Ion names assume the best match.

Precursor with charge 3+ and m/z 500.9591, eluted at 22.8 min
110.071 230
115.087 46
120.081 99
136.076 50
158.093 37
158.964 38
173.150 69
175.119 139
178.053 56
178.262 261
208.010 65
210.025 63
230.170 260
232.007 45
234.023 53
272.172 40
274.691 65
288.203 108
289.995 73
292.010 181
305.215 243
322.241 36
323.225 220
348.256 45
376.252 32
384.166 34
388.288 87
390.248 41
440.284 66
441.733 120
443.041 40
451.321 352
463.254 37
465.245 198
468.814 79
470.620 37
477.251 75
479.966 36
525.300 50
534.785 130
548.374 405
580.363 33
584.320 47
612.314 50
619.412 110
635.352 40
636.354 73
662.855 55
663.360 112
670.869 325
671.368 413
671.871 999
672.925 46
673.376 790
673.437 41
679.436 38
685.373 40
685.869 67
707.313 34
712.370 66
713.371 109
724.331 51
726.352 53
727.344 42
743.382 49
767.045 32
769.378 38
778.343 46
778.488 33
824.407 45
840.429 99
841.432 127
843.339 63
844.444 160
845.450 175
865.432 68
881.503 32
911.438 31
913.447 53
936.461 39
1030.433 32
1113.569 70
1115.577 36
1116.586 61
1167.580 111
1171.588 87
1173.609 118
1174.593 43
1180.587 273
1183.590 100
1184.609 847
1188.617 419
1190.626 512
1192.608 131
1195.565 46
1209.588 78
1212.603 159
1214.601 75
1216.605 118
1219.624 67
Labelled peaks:
* 451.321 = y1 +K[+304.2071]
* 548.374 = y2 +P
* 274.691 = y2++
* 619.412 = y3 +A
* 465.245 = b1 +[+304.2071]-C[+57.0215]
* 612.314 = b2 +F
* 726.352 = b3 +N
* 441.733 = b4++ +R
* 477.251 = b5++ +A
* 865.432 = b4-NH3
* 936.461 = b5-NH3
* 584.320 = a2
* 120.081 = imm. F
* 305.215 = tag ion
Peptide: [+304.2071]-C[+57.0215]FNRAPK[+304.2071], fairly high, 90%
Molecular formula: C54[13C]14H111N15[15N]4O16S; Mass error: +1.8 ppm; Share of listed intensity explained: 15%; Backbone bonds with an ion: 6 of 6; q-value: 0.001; From protein: Myozenin-2 (Myoz2, Q9JJW5); Position in protein: 231-237; Organism: Mus musculus; Neutral mass: 1499.855 Da; Residues the ladder does not order: none

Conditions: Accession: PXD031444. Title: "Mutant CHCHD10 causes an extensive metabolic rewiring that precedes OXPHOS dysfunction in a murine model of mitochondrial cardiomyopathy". The sample was obtained from Mus musculus. Conditions of this sample: material: heart. Proteins were proteolysed with trypsin. Note that the data were acquired on Orbitrap Fusion Lumos with HCD fragmentation.